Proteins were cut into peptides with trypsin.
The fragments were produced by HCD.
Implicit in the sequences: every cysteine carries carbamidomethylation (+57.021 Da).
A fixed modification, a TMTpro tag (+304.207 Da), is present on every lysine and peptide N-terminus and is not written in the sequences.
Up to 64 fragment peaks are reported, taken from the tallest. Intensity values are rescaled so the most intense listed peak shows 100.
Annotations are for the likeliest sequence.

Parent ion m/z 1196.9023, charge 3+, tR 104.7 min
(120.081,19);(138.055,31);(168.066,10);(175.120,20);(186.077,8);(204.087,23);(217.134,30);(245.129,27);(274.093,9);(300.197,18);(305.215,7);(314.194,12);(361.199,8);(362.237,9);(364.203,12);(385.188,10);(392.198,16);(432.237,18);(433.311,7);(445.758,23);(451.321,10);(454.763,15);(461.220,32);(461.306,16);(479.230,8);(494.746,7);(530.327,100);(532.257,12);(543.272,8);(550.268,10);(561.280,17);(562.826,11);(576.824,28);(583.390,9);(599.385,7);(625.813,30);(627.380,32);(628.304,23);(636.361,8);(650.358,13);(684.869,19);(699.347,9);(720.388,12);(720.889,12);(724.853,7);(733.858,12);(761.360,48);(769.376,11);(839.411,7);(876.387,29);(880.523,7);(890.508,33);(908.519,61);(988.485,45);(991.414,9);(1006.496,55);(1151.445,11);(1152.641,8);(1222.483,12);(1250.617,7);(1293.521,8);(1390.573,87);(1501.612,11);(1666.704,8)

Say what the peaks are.
120.081 [immonium F] | 175.120 [y1] | 217.134 [int. PF-CO] | 245.129 [int. PF] | 305.215 [tag ion] | 361.199 [y2] | 362.237 [b1] | 392.198 [int. PFF] | 432.237 [y3] | 433.311 [a2] | 461.306 [b2] | 479.230 [int. SPFF] | 530.327 [b3-H3PO4] | 543.272 [y4-H2O] | 550.268 [int. PFFSA] | 561.280 [y4] | 627.380 [b4-H3PO4] | 628.304 [b3] | 761.360 [y6] | 876.387 [y7] | 908.519 [b7-H3PO4] | 988.485 [b7-H2O] | 991.414 [y8] | 1006.496 [b7] | 1151.445 [y9] | 1152.641 [b9-H3PO4] | 1222.483 [y10] | 1250.617 [b9] | 1293.521 [y11] | 1390.573 [y12] | 1501.612 [y13-NH3]

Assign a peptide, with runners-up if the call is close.
GVS(ph)PPPSPFFSAILAAFQPAACDDAEEAWR
Match probability: 0.99

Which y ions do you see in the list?
y1, y2, y3, y4, y6, y7, y8, y9, y10, y11 and y12.

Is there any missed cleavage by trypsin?
Zero missed sites.